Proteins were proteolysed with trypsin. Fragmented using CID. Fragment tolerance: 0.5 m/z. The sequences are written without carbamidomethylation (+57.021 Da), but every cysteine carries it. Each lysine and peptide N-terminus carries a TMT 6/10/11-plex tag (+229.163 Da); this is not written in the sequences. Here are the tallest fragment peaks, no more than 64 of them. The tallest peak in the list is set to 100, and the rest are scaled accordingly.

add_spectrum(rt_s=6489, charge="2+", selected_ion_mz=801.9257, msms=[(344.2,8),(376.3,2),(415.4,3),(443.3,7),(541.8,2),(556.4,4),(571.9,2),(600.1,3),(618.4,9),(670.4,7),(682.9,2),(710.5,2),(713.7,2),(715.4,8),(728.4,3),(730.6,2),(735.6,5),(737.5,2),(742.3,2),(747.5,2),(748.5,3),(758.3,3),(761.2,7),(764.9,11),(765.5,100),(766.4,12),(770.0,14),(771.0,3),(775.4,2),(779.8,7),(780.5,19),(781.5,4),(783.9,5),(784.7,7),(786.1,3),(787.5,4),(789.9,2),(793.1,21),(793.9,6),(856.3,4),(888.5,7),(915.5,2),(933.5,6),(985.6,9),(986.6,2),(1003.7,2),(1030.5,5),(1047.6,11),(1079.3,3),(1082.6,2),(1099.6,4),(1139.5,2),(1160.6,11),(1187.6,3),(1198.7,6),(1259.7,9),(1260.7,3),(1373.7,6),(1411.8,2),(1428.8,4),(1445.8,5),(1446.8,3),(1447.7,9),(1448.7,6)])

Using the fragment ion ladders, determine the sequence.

The neutral mass of the precursor (m/z 801.9257, 2+) is 1601.837 Da.

We read the y series from the C-terminus, starting from water plus a proton (19.018):
y(n) 618.4: +599.4 = an unread stretch
y(n) 747.5: +129.1 = E
y(n) 933.5: +186.0 = W
y(n) 1047.6: +114.1 = N
y(n) 1160.6: +113.0 = L/I
y(n) 1259.7: +99.1 = V
From the last y ion to the intact peptide (MH+): 343.1 = N with the terminal +229.16

Stepping through the b ions from the N-terminus, beginning from a proton (1.007):
b1 344.2: +343.2 = N with the terminal +229.16
b2 443.3: +99.1 = V
b3 556.4: +113.1 = L/I
b4 670.4: +114.0 = N
b6 985.6: +315.2 = perhaps E + W (order unknown)
b7 1099.6: +114.0 = N
b8 1198.7: +99.1 = V
b10 1428.8: +230.1 = perhaps D + D, or E + T, or M + V (order unknown)
Last b ion to whole peptide (MH+, less water): 156.0 = R

Together the steps give NVLNWENV<230.1>R, with each open stretch written as its mass. L = Leu or Ile.

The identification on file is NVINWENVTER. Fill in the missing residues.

230.1 = TE (calculated 230.090)
The whole peptide comes to 1601.836 Da, against 1601.837 measured.

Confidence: 0.99
Assignments:
mz,ion
344.2,b1
415.4,a2
443.3,b2
556.4,b3
618.4,y5
670.4,b4
747.5,y6
793.1,precursor-H2O++
915.5,y7-H2O
933.5,y7
985.6,b6
986.6,b6 isotope
1030.5,y8-NH3
1047.6,y8
1082.6,b7-NH3
1099.6,b7
1160.6,y9
1198.7,b8
1259.7,y10
1260.7,y10 isotope
1411.8,b10-NH3
1428.8,b10